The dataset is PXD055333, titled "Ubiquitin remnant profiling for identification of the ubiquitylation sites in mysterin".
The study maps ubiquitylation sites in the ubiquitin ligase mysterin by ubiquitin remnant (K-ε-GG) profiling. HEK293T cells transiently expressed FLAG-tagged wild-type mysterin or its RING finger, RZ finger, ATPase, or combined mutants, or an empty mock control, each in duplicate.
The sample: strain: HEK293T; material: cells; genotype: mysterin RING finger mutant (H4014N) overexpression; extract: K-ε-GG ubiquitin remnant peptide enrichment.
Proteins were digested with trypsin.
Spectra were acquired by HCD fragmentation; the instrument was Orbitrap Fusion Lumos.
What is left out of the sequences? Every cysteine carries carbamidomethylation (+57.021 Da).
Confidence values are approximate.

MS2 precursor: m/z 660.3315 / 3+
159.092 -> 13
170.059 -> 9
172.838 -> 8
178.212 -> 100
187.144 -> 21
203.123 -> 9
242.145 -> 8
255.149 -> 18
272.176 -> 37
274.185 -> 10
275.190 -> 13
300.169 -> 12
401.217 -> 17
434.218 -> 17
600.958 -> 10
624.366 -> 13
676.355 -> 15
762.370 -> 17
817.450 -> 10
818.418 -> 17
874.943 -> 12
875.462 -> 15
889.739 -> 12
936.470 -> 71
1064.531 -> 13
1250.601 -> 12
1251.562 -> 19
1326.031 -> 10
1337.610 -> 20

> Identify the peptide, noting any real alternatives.
WLTIQSGEQPYK[GG]MAGR (prob. 0.99)

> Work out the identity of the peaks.
m/z 159.09: imm(W)
m/z 272.18: a2
m/z 300.17: b2
m/z 401.22: b3
m/z 434.22: y4
m/z 676.36: y5
m/z 936.47: y7
m/z 1064.53: y8
m/z 1250.60: y10
m/z 1337.61: y11

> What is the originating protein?
NADH dehydrogenase [ubiquinone] iron-sulfur protein 5 (NDUFS5, O43920), residues 17 to 32.

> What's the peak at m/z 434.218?
Peak at m/z 434.218, assigned y4: the last 4 residues (MAGR), charge 1+.

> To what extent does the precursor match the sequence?
By calculation the m/z is 660.3316, which means an error of -0.2 ppm.